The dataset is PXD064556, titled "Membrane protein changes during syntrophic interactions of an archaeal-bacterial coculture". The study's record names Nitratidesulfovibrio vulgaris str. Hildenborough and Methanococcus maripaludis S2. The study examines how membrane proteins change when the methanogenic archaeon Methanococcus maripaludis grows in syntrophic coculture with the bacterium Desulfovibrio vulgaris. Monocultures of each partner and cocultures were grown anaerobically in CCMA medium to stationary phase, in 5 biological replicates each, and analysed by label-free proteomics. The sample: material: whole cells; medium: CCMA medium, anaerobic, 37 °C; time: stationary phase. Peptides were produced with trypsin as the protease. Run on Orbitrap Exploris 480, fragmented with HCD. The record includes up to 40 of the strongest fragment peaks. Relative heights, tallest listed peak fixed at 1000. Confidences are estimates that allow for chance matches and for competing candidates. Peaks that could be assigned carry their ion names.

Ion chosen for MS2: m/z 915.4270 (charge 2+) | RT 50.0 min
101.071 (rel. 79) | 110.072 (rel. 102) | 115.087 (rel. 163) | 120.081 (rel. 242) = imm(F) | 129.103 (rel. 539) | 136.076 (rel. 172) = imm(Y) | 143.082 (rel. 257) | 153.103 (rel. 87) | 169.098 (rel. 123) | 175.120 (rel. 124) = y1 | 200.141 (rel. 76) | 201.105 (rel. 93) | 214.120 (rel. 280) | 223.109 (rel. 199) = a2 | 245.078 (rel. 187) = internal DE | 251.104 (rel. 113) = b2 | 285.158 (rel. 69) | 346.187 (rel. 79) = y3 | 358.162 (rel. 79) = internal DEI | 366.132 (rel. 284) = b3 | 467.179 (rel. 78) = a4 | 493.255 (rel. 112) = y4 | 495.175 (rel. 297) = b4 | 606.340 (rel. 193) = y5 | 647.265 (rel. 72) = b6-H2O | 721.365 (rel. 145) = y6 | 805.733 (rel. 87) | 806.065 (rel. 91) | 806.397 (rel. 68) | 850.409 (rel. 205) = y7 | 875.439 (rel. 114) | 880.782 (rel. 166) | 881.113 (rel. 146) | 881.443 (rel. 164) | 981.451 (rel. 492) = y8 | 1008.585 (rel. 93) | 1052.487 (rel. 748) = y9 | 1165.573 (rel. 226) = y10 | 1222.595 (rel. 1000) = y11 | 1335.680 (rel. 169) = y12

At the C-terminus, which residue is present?
Arginine, written R.

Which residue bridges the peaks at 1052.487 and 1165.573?
They sit 113.086 apart, and that matches leucine or isoleucine (L/I) (residue mass 113.084).

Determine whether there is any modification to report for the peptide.
None to report.

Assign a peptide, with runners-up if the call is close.
SYDEIGLAMEDLFNGR - almost certain

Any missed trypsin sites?
Missed sites: 0.